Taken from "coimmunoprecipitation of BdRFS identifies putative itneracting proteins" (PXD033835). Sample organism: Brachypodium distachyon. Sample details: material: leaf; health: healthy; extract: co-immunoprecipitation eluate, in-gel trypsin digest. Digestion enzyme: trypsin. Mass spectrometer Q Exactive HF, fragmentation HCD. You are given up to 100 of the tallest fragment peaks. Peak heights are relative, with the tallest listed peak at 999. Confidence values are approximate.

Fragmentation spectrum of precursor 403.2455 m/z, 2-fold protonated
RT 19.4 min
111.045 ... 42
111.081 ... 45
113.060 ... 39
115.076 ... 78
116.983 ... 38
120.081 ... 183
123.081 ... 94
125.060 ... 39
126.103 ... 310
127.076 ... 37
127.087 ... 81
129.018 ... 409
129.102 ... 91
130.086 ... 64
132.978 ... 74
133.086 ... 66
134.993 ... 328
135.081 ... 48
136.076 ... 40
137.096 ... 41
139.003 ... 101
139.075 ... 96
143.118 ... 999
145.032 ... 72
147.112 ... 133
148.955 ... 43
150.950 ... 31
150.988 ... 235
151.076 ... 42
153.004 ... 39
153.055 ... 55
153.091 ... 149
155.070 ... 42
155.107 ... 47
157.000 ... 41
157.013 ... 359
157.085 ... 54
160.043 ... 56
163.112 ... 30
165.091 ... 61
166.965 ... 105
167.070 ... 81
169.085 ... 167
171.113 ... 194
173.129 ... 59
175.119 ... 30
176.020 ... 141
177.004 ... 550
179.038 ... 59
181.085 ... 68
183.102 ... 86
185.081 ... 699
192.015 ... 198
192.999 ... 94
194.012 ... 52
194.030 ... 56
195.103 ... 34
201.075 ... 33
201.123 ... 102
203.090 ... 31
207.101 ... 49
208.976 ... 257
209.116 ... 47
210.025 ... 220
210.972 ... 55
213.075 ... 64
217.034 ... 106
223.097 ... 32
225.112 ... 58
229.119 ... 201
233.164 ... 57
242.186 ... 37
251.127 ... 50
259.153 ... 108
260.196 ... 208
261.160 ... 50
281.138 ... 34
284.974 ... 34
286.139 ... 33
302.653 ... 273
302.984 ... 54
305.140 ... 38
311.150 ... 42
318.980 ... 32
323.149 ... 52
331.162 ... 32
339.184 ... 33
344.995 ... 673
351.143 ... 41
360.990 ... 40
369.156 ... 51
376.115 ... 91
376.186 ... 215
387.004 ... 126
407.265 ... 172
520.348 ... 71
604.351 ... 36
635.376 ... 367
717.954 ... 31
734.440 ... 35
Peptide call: AVDIFLK (98%)
Formula: C39H64N8O10 | Monoisotopic mass: 804.4745 Da | Matched intensity: 24% | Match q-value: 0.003 | Precursor neutral mass: 804.476 Da | Residues whose order the peaks leave open: none
Interpreted peaks: F immonium 120.081, y1-H2O 129.102, y1-NH3 130.086, a2 143.118, y1 147.112, b2 171.113, y2-H2O 242.186, y2 260.196, b3 286.139, internal DIF 376.186, y3 407.265, y4 520.348, y5 635.376, y6 734.440